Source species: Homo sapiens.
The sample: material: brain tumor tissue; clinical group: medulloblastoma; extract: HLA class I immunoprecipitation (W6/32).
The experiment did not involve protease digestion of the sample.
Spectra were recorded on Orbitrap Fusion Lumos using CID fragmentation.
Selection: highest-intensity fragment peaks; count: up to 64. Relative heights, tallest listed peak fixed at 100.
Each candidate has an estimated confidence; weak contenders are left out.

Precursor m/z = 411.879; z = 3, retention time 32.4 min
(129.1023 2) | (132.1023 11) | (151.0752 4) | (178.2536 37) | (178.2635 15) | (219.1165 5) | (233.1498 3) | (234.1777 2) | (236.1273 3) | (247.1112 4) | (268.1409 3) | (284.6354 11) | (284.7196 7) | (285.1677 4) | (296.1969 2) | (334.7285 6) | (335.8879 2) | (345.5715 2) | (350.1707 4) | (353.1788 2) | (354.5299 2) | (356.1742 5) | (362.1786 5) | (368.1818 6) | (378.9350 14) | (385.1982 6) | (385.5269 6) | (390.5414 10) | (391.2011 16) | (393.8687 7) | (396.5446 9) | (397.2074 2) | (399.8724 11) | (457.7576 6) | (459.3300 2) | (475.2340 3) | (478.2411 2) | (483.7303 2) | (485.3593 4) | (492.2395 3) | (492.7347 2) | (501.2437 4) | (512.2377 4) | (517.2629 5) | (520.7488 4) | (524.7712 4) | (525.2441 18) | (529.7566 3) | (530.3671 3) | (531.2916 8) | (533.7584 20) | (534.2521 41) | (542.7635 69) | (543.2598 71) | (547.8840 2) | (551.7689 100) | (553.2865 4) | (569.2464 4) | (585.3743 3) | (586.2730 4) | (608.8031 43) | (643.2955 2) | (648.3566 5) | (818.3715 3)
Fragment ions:
* 132.1023 = y1 +I
* 233.1498 = y2 +T
* 648.3566 = y6
* 475.2340 = y8²⁺ +WD
* 553.2865 = y9²⁺ +R
* 285.1677 = b2 +QR
* 236.1273 = b3²⁺ +W
* 586.2730 = b4 +D
* 643.2955 = b5 +G
* 501.2437 = b8²⁺ +KET
* 551.7689 = b9²⁺ +T
* 268.1409 = b2-NH3
* 569.2464 = b4-NH3
* 284.6354 = b4-H2O²⁺
* 492.2395 = b8-H2O²⁺
* 492.7347 = b8-NH3²⁺
* 542.7635 = b9-H2O²⁺
* 543.2598 = b9-NH3²⁺
Top candidate: QRWDGKETTI (prob. 99%)
PTMs: none | Molecular formula: C53H84N16O18 | Theoretical neutral mass: 1232.6149 Da | Share of listed intensity explained: 45% | Bond coverage: 7 of 9 | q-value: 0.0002 | Protein: Myelin P2 protein (PMP2, P02689) | Position in protein: 96-105 | Neutral mass: 1232.615 Da